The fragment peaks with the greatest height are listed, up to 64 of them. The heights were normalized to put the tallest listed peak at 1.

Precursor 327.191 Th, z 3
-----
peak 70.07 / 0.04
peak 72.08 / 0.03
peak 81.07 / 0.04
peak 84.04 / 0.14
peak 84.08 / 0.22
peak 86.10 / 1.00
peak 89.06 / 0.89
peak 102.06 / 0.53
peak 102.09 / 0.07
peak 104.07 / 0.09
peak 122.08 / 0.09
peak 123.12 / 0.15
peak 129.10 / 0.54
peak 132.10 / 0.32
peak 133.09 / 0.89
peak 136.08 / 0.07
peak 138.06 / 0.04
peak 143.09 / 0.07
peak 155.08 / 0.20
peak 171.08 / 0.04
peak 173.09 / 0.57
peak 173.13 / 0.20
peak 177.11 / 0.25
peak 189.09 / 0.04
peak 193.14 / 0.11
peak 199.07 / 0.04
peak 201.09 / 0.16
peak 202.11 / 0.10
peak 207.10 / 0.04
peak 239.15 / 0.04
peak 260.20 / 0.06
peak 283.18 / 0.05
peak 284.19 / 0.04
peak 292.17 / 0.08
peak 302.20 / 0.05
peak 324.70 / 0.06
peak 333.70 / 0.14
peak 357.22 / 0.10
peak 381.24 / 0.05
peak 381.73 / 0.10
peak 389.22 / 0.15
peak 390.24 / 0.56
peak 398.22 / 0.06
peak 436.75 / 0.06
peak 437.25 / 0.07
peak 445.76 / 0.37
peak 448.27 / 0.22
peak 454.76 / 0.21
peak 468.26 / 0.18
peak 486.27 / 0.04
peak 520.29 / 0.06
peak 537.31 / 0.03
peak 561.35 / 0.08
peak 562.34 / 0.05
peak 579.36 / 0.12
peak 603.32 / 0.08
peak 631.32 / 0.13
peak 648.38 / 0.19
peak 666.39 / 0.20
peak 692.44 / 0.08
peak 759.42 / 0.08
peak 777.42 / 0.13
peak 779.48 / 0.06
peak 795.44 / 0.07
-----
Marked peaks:
132.10 → y1 +L
260.20 → y2 +K
579.36 → y4 +RY
692.44 → y5 +L
779.48 → y6 +S
390.24 → y6^2
454.76 → y7^2 +E
201.09 → b2 +AE
561.35 → y4-18
381.24 → y6-18^2
381.73 → y6-17^2
445.76 → y7-18^2
173.09 → a2
357.22 → internal SLR
448.27 → internal RYK
486.27 → internal ESLR
520.29 → internal SLRY
84.04 → Imm-E-18
84.08 → Imm-K-17
86.10 → Imm-L/I
102.06 → Imm-E
136.08 → Imm-Y
Rank 1: AESLRYKL
Confidence: near certain
Modified residues: none; Chemical formula: C44H74N12O13; Share of listed intensity explained: 46%; Bonds covered: 6 of 7; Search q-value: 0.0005; Residues whose order the peaks leave open: R5-Y6

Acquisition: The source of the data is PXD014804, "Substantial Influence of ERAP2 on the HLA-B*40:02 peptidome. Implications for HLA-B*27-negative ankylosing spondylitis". The sample is from Homo sapiens. Sample conditions: strain: HMy2.C1R transfected with HLA-B*40:02; material: B lymphoblastoid cells; extract: HLA class I-bound peptides (W6/32 immunoaffinity, acid elution). Protease digestion: not performed. Setup: Q Exactive, HCD.